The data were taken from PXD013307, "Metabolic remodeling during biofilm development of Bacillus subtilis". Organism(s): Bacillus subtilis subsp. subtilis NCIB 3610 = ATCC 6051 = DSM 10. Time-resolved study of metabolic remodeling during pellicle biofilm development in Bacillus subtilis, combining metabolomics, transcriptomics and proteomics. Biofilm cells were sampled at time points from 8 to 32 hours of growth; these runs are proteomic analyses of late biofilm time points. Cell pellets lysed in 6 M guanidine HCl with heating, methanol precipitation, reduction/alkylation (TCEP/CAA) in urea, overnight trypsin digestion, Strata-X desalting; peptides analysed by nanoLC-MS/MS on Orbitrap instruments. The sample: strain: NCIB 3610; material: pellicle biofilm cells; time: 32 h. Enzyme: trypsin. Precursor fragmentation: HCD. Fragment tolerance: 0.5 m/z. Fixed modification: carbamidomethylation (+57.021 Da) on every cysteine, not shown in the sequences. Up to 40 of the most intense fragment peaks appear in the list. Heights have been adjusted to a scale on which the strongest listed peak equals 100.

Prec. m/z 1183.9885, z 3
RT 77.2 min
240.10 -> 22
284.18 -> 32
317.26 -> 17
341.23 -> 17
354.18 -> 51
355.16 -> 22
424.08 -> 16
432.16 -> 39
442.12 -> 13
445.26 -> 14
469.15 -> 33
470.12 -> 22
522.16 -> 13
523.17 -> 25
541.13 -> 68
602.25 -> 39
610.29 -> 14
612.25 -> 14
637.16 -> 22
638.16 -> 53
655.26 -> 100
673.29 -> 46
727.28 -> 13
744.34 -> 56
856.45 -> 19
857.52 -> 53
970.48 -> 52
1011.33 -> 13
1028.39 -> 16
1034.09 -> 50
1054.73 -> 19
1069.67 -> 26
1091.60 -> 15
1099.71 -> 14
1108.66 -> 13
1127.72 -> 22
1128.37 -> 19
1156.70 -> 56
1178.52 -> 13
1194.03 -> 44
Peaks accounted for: 445.26 -> y4, 856.45 -> y8, 522.16 -> y10 2+, 1127.72 -> y21 2+, 1108.66 -> y30 3+, 612.25 -> b6
Possible sequences:
- GIGPWTVQNVLMFGLGRPNLFPLADIGLQNAIK - 0.60